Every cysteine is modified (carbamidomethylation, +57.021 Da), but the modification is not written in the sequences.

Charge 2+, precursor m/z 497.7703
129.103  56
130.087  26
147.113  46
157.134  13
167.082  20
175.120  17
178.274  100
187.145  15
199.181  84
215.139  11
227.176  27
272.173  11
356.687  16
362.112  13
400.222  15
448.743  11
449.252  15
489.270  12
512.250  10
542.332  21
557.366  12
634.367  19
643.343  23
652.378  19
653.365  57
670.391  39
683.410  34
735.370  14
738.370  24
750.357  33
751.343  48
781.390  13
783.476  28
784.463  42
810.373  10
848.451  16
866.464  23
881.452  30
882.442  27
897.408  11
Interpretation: ILQQS(ph)VVK, 99%
Modified residues: phosphorylation on S5 | Formula: C41H76N11O15P | Monoisotopic mass: 993.5260 Da | Precursor mass error: +0.0 ppm | Cleavages seen: 4 of 7 | Stretches of unproven order: S5-V7
Interpreted peaks:
129.103: y1-H2O
130.087: y1-NH3
147.113: y1
199.181: a2
227.176: b2
512.250: y4
542.332: y5-H3PO4
670.391: y6-H3PO4
750.357: y6-H2O
751.343: y6-NH3
783.476: y7-H3PO4
881.452: y7
882.442: y7 M+1

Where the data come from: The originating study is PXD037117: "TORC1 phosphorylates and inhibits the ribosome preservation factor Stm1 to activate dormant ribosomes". The study covers Saccharomyces cerevisiae and Homo sapiens. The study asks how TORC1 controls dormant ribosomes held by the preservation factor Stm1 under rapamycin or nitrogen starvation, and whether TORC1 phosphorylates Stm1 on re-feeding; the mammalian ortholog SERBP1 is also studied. Measurements were performed with Orbitrap Fusion Lumos as the instrument.